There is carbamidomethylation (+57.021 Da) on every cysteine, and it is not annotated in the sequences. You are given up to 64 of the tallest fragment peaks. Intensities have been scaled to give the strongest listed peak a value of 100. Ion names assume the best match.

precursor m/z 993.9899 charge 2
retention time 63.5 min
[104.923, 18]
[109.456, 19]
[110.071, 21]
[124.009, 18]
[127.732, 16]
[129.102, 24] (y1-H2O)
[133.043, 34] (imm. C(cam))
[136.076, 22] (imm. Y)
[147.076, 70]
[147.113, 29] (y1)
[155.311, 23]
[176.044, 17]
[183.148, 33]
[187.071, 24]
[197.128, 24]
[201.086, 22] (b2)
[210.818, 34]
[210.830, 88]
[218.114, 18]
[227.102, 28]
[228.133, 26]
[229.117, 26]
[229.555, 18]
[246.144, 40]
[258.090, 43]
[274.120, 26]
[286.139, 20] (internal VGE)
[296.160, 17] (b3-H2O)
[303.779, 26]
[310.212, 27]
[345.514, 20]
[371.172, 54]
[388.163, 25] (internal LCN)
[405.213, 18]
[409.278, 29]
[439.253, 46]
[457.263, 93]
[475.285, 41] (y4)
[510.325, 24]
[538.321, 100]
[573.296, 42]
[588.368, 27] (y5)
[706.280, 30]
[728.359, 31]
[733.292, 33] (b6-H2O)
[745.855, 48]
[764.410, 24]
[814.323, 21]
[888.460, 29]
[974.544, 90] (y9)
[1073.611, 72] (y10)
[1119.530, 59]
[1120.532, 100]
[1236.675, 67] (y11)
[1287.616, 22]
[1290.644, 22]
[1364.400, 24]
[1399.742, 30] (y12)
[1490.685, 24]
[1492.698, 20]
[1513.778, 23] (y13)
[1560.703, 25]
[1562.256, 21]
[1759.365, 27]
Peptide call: EALCNYYVGETVLSLQK (prob. 0.99)
Precursor error: -5.8 ppm
Matched intensity: 26%
Backbone bonds with an ion: 9 of 16
From protein: Splicing factor 3B subunit 3 (LOC116300585, A0A6P8I9Q4)
Location: 1090-1106
Observed mass: 1985.965 Da

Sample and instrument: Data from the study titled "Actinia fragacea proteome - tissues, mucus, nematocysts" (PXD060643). Source organism: Actinia fragacea. Conditions of this sample: extract: SDT buffer protein extract, trypsin digest. Digested with trypsin. Acquired on Q Exactive HF with HCD.